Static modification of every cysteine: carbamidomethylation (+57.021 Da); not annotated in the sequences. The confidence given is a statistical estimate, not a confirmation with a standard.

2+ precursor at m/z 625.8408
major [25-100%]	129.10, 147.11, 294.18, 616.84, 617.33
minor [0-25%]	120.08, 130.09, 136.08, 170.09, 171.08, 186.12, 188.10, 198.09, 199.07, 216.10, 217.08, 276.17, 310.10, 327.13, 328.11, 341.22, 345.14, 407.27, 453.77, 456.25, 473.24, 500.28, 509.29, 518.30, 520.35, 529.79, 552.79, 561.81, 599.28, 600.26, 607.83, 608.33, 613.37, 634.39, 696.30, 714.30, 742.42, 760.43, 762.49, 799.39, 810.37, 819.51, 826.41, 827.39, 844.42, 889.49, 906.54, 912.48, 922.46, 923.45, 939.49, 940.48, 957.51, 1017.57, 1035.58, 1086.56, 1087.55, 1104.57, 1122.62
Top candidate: QSESGKNLLFK
Estimated confidence: 0.99
Modifications: none; Molecular formula: C55H91N15O18; Calculated mass: 1249.6667 Da; Share of listed intensity explained: 86%; Backbone bonds with an ion: 10 of 10; Neutral mass: 1249.667 Da
Identified fragments: [(120.08, "immonium F"), (129.10, "y1-H2O"), (130.09, "y1-NH3"), (147.11, "y1"), (186.12, "internal-GK"), (188.10, "a2"), (198.09, "b2-H2O"), (199.07, "b2-NH3"), (216.10, "b2"), (217.08, "internal-SE"), (276.17, "y2-H2O"), (294.18, "y2"), (327.13, "b3-H2O"), (328.11, "b3-NH3"), (341.22, "internal-NLL"), (345.14, "b3"), (407.27, "y3"), (453.77, "y8++"), (509.29, "y9-H2O++"), (518.30, "y9++"), (520.35, "y4"), (552.79, "b10++"), (561.81, "y10++"), (599.28, "b6-H2O"), (600.26, "b6-NH3"), (616.84, "p-H2O++"), (617.33, "p-NH3++"), (634.39, "y5"), (714.30, "b7-NH3"), (762.49, "y6"), (819.51, "y7"), (826.41, "b8-H2O"), (827.39, "b8-NH3"), (844.42, "b8"), (906.54, "y8"), (939.49, "b9-H2O"), (940.48, "b9-NH3"), (957.51, "b9"), (1017.57, "y9-H2O"), (1035.58, "y9"), (1086.56, "b10-H2O"), (1087.55, "b10-H2O 13C"), (1104.57, "b10"), (1122.62, "y10")]

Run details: The sample was obtained from Dicentrarchus labrax. Experimental condition: material: blood serum. The sample was digested using trypsin. For these measurements the instrument was Orbitrap Exploris 480.